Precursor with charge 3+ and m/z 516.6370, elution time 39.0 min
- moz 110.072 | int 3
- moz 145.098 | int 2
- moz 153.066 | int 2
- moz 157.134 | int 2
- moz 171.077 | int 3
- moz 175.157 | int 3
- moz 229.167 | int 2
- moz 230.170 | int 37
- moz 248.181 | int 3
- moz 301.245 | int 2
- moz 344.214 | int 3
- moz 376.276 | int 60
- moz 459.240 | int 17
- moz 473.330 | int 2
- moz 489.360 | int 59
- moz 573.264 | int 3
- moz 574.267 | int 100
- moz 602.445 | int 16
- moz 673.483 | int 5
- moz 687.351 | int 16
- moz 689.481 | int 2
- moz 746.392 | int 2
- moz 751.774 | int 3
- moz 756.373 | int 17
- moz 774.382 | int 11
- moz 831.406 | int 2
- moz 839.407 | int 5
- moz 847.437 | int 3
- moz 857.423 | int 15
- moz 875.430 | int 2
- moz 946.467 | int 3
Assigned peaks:
ion	m/z
cleaved tag	230.170
b1	344.214
y1	376.276
b2	459.240
y2	489.360
b3	574.267
y3	602.445
y4	673.483
b4	687.351
a5	746.392
b5-H2O	756.373
b5	774.382
a6	847.437
b6-H2O	857.423
b6	875.430
b7	946.467
Candidate: (tmt)-NDDLSTAILK(tmt) - 0.99
Modifications: a TMT 6/10/11-plex tag on the N-terminus and a TMT 6/10/11-plex tag on K10
Formula: C62[13C]8H120N14[15N]2O22
Theoretical neutral mass: 1546.8972 Da
Protein: Transitional endoplasmic reticulum ATPase (vcp, Q7ZU99)
Organism: Danio rerio
Residues whose order the peaks leave open: none

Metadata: Sample from Danio rerio. Experimental condition: material: testis; time: 21 days exposure. Peptides were produced with trypsin as the protease. Spectra from Q Exactive.